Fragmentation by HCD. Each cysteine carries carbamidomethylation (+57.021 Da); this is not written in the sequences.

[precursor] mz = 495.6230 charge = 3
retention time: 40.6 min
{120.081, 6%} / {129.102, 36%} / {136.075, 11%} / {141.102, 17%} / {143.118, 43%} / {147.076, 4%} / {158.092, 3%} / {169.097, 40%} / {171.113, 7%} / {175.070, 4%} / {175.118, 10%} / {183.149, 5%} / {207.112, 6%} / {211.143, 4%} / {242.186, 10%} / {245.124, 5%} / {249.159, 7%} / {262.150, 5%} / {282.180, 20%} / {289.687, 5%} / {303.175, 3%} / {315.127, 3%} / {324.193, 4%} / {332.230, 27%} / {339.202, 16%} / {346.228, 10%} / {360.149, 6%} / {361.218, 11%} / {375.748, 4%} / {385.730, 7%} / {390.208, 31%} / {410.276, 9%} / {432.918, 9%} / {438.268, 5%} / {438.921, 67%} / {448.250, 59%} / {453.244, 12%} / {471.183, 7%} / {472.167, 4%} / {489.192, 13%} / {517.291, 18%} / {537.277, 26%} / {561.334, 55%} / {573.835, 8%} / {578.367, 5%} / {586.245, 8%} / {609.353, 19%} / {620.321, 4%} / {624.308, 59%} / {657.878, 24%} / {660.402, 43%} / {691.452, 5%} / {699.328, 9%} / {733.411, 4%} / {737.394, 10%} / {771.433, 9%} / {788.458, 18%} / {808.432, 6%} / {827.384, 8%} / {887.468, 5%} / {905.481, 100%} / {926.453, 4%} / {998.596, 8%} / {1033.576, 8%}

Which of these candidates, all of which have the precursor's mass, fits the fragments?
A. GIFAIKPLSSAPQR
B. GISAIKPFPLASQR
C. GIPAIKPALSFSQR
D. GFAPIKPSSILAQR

Option C. Totals of matched b and y ions: 4 for A, 5 for B, 16 for C and 2 for D.

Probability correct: 99%
Fragment assignments: 120.081 [immonium F] | 141.102 [int(PA-CO)] | 143.118 [a2] | 158.092 [y1-NH3] | 169.097 [int(PA)] | 171.113 [b2] | 175.118 [y1] | 183.149 [int(IP-CO)] | 211.143 [int(IP)] | 242.186 [int(IK)] | 282.180 [b6-NH3 2+] | 303.175 [y2] | 339.202 [b4] | 390.208 [y3] | 410.276 [int(PAIK)] | 438.921 [y12 3+] | 453.244 [y8 2+] | 517.291 [y9 2+] | 537.277 [y4] | 573.835 [y10 2+] | 578.367 [int(PAIKPA)] | 609.353 [y11 2+] | 624.308 [y5] | 657.878 [y12 2+] | 660.402 [b7-NH3] | 737.394 [y6] | 808.432 [y7] | 887.468 [y8-H2O] | 905.481 [y8] | 1033.576 [y9]
Likely co-fragmented peptide: SSNAEPLQVLSVSR/3 at m/z 496.27, with 175.070 [b2] | 262.150 [y2] | 360.149 [b4] | 361.218 [y3] | 448.250 [y4] | 489.192 [b5] | 561.334 [y5] | 586.245 [b6] | 699.328 [b7] | 788.458 [y7] | 827.384 [b8] | 926.453 [b9] | 998.596 [y9]